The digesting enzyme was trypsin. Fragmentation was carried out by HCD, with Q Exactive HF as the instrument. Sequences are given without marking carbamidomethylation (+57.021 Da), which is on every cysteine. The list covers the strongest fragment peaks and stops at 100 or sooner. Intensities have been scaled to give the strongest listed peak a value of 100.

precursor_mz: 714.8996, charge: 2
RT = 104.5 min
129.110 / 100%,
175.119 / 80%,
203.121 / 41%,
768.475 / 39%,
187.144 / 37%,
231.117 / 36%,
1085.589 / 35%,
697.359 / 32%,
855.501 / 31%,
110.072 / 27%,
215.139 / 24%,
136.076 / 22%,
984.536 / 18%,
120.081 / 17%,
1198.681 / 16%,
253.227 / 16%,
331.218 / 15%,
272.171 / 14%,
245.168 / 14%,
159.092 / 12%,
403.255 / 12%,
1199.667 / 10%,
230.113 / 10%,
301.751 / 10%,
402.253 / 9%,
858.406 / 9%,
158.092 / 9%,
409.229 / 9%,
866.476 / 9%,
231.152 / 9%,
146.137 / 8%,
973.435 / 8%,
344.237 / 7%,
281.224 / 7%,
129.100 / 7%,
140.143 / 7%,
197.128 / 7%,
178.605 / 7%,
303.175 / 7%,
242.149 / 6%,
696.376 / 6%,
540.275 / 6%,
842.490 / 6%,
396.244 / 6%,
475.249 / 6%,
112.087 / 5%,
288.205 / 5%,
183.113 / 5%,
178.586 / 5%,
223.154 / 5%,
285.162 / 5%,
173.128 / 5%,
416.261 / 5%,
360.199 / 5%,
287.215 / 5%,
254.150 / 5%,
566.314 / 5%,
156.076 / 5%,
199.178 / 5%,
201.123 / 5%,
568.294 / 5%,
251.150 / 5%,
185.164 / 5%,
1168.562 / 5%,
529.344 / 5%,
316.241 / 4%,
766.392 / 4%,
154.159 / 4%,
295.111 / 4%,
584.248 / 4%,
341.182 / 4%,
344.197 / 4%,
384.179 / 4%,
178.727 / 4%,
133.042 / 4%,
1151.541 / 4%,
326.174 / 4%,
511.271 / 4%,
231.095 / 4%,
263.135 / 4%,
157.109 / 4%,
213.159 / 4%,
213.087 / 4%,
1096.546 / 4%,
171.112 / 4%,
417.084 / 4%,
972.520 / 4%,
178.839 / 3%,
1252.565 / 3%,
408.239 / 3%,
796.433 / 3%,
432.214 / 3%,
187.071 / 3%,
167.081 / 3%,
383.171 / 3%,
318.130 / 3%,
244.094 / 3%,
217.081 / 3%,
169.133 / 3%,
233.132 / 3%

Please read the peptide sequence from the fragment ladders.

Precursor (2+) at m/z 714.8996: neutral mass 1427.785 Da.

y ladder from the C-terminus, baseline water + proton = 19.018:
y1 175.119: +156.101 = R
y2 288.205: +113.086 = L/I
y3 416.261: +128.056 = Q
y4 529.344: +113.083 = L/I
y? 768.475: +239.131 = a stretch of undetermined residues
y? 855.501: +87.026 = S
y? 984.536: +129.035 = E
y? 1085.589: +101.053 = T
y? 1198.681: +113.092 = L/I
From the end of the y ladder to the whole peptide (MH+): 230.11 = a gap (could be M + V, in either order)

b series, read from the N-terminus, starting from a proton (1.007):
b2 231.117: +230.110 = a gap (could be E + T, or M + V, in either order)
b3 344.197: +113.080 = L/I

Putting the steps together: <gap 230.110>LTES<gap 239.131>LQLR. This is not a full sequence. L stands for leucine or isoleucine, which have the same mass.

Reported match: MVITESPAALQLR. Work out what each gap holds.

230.110 Da is MV, whose residues add up to 230.109.
239.131 Da is PAA, whose residues add up to 239.127.
Peptide mass: 1427.781 Da (calculated).

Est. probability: 0.99
Ion assignments:
m/z 112.087: R-NH3 immonium
m/z 157.109: y1-H2O
m/z 158.092: y1-NH3
m/z 175.119: y1
m/z 203.121: a2
m/z 231.117: b2
m/z 288.205: y2
m/z 318.130: int TES
m/z 344.197: b3
m/z 416.261: y3
m/z 529.344: y4
m/z 768.475: y7
m/z 855.501: y8
m/z 984.536: y9
m/z 1085.589: y10
m/z 1198.681: y11